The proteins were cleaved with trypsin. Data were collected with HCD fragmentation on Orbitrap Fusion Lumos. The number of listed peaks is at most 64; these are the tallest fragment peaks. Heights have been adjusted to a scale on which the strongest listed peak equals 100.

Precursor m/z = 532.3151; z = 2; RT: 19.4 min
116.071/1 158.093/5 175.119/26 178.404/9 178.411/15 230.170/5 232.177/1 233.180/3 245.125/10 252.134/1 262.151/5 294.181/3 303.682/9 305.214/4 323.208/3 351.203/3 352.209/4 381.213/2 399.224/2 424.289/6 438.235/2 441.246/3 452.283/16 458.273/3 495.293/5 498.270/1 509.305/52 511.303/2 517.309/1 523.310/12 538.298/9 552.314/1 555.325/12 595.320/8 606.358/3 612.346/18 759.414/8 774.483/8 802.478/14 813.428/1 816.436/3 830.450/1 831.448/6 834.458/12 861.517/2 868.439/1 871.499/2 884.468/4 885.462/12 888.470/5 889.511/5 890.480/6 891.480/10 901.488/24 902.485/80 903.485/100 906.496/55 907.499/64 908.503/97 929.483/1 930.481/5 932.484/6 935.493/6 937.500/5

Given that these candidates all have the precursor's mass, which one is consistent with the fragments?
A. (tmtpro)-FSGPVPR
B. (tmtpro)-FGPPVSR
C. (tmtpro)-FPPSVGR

B, which is (tmtpro)-FGPPVSR. Compare the matched b and y ions: 4 for A, 10 for B and 4 for C.

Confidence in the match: secure
Peaks accounted for: y(1)-NH3 = 158.093 | y(1) = 175.119 | y(2)-NH3 = 245.125 | int GPP = 252.134 | y(2) = 262.151 | int PPV = 294.181 | whole tag = 305.214 | int GPPV = 351.203 | int PPVS = 381.213 | a(1) = 424.289 | y(4)-NH3 = 441.246 | b(1) = 452.283 | y(4) = 458.273 | b(2) = 509.305 | precursor-H2O^2 = 523.310 | y(5)-NH3 = 538.298 | y(5) = 555.325 | y(6)-NH3 = 595.320 | b(3) = 606.358 | y(6) = 612.346 | a(5) = 774.483 | b(5) = 802.478 | a(6) = 861.517 | b(6)-H2O = 871.499 | b(6) = 889.511